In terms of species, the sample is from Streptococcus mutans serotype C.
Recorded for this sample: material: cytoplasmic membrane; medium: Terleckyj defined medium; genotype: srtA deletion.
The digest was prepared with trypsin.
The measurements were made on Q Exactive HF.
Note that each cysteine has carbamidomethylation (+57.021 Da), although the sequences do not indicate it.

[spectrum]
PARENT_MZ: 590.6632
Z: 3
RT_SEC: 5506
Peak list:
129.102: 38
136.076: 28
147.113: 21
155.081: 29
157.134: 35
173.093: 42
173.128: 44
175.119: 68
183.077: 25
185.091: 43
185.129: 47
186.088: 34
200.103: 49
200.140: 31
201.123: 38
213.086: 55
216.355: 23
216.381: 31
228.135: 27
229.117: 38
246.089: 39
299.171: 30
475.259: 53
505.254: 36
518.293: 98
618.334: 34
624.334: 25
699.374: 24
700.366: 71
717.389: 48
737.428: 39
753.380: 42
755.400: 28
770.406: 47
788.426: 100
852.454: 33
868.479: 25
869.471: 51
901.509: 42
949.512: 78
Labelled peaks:
ion	m/z
y1	147.113
y5	518.293
y7	717.389
y8	788.426
y9	901.509
b2	173.093
b8	770.406
b9	869.471
y1-18	129.102
y7-18	699.374
y7-17	700.366
b2-18	155.081
b7-17	624.334
b8-17	753.380
internal-ANI	299.171
Peptide call: ATANIAVEVLAQAGSQVK
How sure: 0.90
Chemical formula: C76H132N22O26
Calculated monoisotopic mass: 1768.9683 Da
Matched intensity: 42%
Observed mass: 1768.968 Da